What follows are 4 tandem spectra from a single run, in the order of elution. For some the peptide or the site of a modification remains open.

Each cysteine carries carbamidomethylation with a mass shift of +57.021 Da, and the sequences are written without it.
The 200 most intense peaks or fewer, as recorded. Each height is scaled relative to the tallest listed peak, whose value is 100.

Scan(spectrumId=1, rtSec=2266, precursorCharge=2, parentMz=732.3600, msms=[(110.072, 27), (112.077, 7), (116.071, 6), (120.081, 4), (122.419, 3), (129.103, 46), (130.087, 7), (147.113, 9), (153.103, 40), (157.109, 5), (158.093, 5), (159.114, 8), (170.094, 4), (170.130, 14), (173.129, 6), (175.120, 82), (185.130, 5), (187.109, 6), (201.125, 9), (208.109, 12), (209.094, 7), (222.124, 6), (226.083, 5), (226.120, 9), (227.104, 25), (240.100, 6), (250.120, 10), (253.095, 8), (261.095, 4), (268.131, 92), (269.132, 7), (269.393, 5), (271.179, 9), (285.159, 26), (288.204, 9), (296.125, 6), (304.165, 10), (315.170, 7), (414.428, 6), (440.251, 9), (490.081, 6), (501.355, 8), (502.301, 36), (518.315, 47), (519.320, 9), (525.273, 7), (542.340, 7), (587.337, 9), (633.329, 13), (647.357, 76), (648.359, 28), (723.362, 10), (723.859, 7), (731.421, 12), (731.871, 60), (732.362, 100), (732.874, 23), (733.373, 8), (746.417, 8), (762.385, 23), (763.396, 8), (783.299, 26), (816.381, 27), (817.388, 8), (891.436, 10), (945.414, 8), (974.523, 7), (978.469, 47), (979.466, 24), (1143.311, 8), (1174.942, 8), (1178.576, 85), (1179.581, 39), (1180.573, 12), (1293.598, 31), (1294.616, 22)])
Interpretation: [+42.0106]-KDSISEDEMVLR
Est. probability: 99%
Chemical formula: C60H102N16O24S
Monoisotopic mass: 1462.6974 Da
Share of listed intensity explained: 53%
Marked peaks:
732.362 precursor²⁺
268.131 b2-H2O
1178.576 y10
175.120 y1
647.357 y5
518.315 y4
978.469 y8
1179.581 y10+i
1293.598 y11
648.359 y5+i
979.466 y8+i
762.385 y6
723.362 precursor-H2O²⁺
891.436 y7
288.204 y2
519.320 y4+i
201.125 SI internal
271.179 y2-NH3
723.859 precursor-H2O²⁺+i
269.132 b2-H2O+i
173.129 SI-CO internal
158.093 y1-NH3
157.109 y1-H2O

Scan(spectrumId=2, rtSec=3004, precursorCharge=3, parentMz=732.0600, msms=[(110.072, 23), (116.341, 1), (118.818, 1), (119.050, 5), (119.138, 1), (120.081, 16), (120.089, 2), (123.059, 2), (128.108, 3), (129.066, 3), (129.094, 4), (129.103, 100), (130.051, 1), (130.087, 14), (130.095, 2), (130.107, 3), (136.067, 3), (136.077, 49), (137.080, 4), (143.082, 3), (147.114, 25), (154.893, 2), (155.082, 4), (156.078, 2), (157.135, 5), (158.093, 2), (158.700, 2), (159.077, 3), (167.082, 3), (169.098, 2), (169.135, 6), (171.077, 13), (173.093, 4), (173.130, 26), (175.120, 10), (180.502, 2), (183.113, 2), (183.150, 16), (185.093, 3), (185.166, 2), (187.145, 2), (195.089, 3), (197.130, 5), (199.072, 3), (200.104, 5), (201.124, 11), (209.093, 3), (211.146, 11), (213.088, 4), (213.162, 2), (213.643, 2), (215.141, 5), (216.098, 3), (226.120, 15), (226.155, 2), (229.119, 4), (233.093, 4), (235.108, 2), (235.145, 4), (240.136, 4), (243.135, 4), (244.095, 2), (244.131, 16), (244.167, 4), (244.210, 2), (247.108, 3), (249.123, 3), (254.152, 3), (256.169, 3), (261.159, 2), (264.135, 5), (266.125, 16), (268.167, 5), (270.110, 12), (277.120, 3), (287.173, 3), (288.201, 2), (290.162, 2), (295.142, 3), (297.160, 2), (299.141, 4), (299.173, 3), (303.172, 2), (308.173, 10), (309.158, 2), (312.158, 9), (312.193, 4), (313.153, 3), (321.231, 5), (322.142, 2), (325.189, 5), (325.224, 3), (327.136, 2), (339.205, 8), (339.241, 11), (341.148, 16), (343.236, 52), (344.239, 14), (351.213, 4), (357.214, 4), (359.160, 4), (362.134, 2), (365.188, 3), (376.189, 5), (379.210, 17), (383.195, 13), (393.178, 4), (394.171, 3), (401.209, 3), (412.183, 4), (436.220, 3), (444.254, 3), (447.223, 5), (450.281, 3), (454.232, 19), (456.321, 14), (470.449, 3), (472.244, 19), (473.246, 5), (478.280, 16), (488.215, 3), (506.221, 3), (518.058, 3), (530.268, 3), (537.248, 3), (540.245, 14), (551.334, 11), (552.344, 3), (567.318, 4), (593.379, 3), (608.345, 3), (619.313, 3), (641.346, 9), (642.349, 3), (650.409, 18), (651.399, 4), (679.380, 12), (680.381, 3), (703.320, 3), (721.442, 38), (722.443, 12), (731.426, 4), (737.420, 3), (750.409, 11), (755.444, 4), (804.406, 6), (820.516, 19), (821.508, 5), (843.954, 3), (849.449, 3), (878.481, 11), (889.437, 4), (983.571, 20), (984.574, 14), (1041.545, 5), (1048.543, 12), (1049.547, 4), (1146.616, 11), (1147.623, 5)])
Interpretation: [+42.0106]-QKPLPDGAAQYYVAGHLPVK
Est. probability: 99%
Chemical formula: C102H156N26O28
Monoisotopic mass: 2193.1582 Da
Share of listed intensity explained: 49%
Marked peaks:
129.103 y1-H2O
343.236 y3
136.077 immonium Y
721.442 y7
147.114 y1
110.072 immonium H
983.571 y9
820.516 y8
650.409 y6
379.210 AGHL internal
266.125 AGH internal
341.148 PDGA internal
130.087 y1-NH3
344.239 y3+i
540.245 PDGAAQ internal
456.321 y4
984.574 y9+i
171.077 b1
383.195 LPDG internal
1048.543 b10
270.110 PDG internal
722.443 y7+i
339.241 KPL internal
308.173 GHL internal
200.104 GAA internal
137.080 immonium Y+i
412.183 PDGAA internal
1049.547 b10+i
593.379 y5
325.224 y3-H2O
849.449 b8
143.082 a1
299.173 b2
244.095 DGA internal

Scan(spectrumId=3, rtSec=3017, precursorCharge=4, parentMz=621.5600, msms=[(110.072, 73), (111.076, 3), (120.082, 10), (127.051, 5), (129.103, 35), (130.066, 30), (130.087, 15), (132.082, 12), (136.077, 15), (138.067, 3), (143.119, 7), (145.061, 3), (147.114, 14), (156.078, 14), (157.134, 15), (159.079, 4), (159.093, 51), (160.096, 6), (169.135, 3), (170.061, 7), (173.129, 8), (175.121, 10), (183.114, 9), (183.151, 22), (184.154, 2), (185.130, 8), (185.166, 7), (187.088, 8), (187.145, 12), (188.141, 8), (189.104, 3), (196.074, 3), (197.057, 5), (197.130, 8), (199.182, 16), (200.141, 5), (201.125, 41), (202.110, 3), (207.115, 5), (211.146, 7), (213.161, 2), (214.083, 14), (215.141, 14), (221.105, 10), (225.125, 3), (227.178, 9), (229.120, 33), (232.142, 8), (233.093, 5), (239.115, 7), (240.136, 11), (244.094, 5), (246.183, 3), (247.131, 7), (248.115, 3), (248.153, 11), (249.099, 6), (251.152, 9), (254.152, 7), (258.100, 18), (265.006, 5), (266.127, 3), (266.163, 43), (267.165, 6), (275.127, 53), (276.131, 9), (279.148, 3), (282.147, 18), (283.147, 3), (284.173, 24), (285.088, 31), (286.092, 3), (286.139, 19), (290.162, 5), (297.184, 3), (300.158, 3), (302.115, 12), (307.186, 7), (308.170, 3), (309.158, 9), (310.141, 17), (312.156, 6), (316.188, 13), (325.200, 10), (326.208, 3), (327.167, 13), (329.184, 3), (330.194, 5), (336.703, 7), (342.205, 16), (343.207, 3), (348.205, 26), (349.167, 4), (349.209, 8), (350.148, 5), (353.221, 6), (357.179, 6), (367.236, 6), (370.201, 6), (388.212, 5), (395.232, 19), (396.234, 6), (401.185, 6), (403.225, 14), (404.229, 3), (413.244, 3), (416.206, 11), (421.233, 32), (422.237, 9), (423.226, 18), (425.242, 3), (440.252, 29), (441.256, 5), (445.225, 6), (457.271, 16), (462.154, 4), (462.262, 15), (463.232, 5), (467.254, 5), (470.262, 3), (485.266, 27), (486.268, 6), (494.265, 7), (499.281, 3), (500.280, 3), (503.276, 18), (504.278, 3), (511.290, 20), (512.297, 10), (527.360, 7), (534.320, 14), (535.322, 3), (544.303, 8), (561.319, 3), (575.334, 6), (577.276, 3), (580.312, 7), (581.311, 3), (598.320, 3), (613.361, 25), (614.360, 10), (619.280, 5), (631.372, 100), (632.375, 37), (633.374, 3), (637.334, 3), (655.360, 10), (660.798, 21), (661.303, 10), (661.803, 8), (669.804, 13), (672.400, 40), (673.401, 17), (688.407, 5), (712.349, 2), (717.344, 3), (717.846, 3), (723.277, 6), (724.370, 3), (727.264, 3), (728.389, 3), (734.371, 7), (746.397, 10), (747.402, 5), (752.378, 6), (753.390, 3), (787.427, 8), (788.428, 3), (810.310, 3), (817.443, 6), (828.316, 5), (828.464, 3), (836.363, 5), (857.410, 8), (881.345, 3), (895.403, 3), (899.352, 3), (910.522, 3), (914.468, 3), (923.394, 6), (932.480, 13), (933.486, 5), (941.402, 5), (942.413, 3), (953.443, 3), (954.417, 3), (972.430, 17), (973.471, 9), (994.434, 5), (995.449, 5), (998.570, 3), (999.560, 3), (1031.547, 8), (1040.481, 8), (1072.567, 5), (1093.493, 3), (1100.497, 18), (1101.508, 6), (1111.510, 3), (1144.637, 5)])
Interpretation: [+42.0106]-GDLLASGSDDQHTIVWDPLHHK
Est. probability: 90%
Chemical formula: C109H163N31O36
Monoisotopic mass: 2482.1877 Da
Share of listed intensity explained: 35%
Marked peaks:
631.372 y5
110.072 immonium H
159.093 immonium W
266.163 y2-H2O
632.375 y5+i
129.103 y1-H2O
421.233 y3
485.266 PLHH internal
348.205 PLH internal
284.173 y2
423.226 b4-H2O
310.141 b3-H2O
342.205 DLL internal
130.087 y1-NH3
147.114 y1
403.225 y3-H2O
534.320 y4
316.188 y5²⁺
932.480 y7
746.397 y6
422.237 y3+i
1031.547 y8
349.209 PLH internal+i
494.265 b5-H2O
267.165 y2-H2O+i
160.096 immonium W+i
486.268 PLHH internal+i
401.185 VWD internal
1144.637 y9
933.486 y7+i
463.232 DPLH internal
388.212 LHH internal
197.057 b2-H2O
747.402 y6+i
633.374 y5+2i
728.389 y6-H2O
343.207 DLL internal+i
300.158 a3
914.468 y7-H2O
413.244 DLLA internal
404.229 y3-H2O+i
111.076 immonium H+i
535.322 y4+i
329.184 LASG internal

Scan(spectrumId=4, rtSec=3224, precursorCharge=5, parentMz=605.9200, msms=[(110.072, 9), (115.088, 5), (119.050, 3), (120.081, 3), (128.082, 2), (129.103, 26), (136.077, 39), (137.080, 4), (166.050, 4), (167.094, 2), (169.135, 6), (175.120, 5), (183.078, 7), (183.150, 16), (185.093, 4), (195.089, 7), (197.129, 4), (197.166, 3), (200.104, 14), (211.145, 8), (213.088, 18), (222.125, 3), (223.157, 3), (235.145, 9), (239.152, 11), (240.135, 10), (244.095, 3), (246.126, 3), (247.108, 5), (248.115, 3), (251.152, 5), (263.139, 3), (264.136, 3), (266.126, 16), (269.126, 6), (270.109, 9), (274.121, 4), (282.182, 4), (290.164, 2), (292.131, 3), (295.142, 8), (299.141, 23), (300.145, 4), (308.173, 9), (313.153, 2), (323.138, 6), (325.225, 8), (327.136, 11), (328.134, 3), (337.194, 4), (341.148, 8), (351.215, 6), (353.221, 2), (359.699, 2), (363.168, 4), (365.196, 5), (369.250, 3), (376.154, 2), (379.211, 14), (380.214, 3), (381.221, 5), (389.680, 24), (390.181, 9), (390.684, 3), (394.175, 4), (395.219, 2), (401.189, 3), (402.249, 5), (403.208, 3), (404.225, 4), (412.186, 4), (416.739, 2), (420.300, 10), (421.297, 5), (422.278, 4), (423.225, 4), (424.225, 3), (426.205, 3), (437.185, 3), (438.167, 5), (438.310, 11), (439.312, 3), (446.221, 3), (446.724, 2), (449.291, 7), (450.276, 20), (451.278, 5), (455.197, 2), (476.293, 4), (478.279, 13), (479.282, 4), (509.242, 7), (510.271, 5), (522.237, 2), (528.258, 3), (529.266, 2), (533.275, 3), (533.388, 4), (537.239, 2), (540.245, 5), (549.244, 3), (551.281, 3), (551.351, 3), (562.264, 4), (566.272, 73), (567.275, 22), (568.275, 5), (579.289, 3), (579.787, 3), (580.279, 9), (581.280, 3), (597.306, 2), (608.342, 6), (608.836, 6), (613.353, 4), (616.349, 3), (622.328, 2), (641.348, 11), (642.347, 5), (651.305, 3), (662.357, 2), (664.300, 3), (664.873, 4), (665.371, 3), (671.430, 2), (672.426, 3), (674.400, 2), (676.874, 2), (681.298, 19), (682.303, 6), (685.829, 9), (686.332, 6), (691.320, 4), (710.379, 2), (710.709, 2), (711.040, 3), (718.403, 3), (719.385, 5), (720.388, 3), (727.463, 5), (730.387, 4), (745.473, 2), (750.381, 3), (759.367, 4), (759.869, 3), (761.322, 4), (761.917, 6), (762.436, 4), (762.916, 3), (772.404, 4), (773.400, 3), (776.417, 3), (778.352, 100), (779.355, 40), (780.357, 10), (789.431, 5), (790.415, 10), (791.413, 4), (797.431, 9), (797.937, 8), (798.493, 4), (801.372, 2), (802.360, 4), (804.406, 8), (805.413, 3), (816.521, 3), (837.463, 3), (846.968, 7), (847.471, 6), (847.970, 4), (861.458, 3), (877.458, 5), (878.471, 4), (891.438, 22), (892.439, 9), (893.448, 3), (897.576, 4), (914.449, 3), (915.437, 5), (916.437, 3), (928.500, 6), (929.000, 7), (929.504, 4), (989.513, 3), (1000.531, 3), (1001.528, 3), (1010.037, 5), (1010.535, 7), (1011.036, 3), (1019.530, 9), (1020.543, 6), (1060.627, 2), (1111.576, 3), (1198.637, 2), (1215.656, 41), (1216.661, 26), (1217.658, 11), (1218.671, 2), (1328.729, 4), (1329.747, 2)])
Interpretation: QKPLPDGAAQ[+0.9840]YYVAGHLPVKLPDYNNR
Est. probability: 70%
Could also be: QKPLPDGAAQYYVAGHLPVKLPDYNNR selected as M+1, 30%
Either deamidation, or the instrument picked a heavier isotope.
Marked peaks (top candidate):
778.352 y6
566.272 y4
1215.656 y10
779.355 y6+i
136.077 immonium Y
1216.661 y10+i
389.680 y6²⁺
299.141 YY-CO internal
567.275 y4+i
891.438 y7
450.276 b4-NH3
681.298 y5
213.088 PD internal
266.126 AGH internal
183.150 PL-CO internal
200.104 GAA internal
379.211 AGHL internal
239.152 b2-H2O
438.310 LPVK internal
1217.658 y10+2i
327.136 YY internal
240.135 b2-NH3
790.415 b8-NH3
780.357 y6+2i
1019.530 y8
235.145 YV-CO internal
110.072 immonium H
308.173 GHL internal
797.431 y14²⁺
892.439 y7+i
270.109 PDG internal
390.181 y6²⁺+i
325.225 PVK internal
341.148 PDGA internal
797.937 y14²⁺+i
211.145 PL internal
195.089 GH internal
1010.535 y17²⁺+i
449.291 b4-H2O
929.000 y16²⁺+i
846.968 y15²⁺
847.471 y15²⁺+i
761.917 y13²⁺
928.500 y16²⁺
682.303 y5+i
169.135 PV-CO internal
251.152 HL internal
175.120 y1
451.278 b4-NH3+i
510.271 y8²⁺
789.431 b8-H2O
1010.037 y17²⁺
568.275 y4+2i
365.196 VAGH internal
185.093 PD-CO internal
300.145 YY-CO internal+i
412.186 PDGAA internal
423.225 PLPD internal
197.129 PV internal
404.225 b8²⁺
761.322 y6-NH3
791.413 b8-NH3+i
929.504 y16²⁺+2i
137.080 immonium Y+i
664.873 y11²⁺
847.970 y15²⁺+2i
1328.729 y11
403.208 y3
223.157 HL-CO internal
893.448 y7+2i
989.513 b10-H2O
380.214 AGHL internal+i
439.312 LPVK internal+i
1011.036 y17²⁺+2i
446.221 y7²⁺
549.244 y4-NH3
390.684 y6²⁺+2i
244.095 DGA internal
426.205 YYV internal
263.139 YV internal
120.081 b2-H2O²⁺
861.458 b9-NH3
665.371 y11²⁺+i
1198.637 y10-NH3
662.357 b6-NH3
395.219 b8-H2O²⁺
359.699 b7-H2O²⁺
1218.671 y10+3i
376.154 PDY internal
167.094 GH-CO internal
446.724 y7²⁺+i

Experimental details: Origin (species): Homo sapiens. The sample was digested using trypsin. Fragmentation | HCD.